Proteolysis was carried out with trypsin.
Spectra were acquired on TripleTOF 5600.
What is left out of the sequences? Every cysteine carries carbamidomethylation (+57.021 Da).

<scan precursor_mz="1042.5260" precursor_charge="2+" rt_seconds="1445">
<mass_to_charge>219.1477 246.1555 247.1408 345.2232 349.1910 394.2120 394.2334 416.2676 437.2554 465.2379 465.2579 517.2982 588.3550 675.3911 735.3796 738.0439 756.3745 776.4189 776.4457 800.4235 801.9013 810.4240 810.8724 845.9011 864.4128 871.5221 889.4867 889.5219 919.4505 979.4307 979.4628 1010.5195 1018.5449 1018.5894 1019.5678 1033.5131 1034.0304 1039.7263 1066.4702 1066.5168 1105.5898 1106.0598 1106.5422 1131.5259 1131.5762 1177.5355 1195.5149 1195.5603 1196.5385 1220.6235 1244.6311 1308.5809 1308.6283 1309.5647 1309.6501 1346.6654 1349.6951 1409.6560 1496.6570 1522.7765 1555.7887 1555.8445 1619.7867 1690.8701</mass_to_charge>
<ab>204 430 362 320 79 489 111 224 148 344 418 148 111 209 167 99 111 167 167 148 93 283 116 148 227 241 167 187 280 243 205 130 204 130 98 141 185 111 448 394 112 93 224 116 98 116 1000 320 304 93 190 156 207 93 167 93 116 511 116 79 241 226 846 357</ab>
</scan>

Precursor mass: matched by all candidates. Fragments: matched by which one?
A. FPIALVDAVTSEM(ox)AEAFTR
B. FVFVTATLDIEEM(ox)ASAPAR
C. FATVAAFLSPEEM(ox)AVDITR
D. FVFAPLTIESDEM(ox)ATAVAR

D fits best. Tally of matched b and y ions: 0 for A, 4 for B, 0 for C and 22 for D.

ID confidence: confident
Annotation:
| m/z | ion |
|---|---|
| 246.16 | y2 +AR |
| 345.22 | y3 +V |
| 416.27 | y4 +A |
| 588.36 | y6 +AT |
| 735.38 | y7 +M(ox) |
| 864.41 | y8 +E |
| 979.46 | y9 +D |
| 1066.47 | y10 +S |
| 1195.51 | y11 +E |
| 1308.63 | y12 +I |
| 1409.66 | y13 +T |
| 1619.79 | y15 +PL |
| 919.45 | y17^2 +FA |
| 247.14 | b2 +FV |
| 394.21 | b3 +F |
| 465.26 | b4 +A |
| 675.39 | b6 +PL |
| 776.45 | b7 +T |
| 889.52 | b8 +I |
| 1018.54 | b9 +E |
| 1105.59 | b10 +S |
| 1220.62 | b11 +D |
| 800.42 | y8-64 |
| 1131.53 | y11-64 |
| 1177.54 | y11-18 |
| 1555.79 | y15-64 |
| 801.90 | y15-17^2 |
| 871.52 | b8-18 |
| 219.15 | a2 |
| 437.26 | a4 |
| 1010.52 | precursor-64^2 |
| 1033.51 | precursor-18^2 |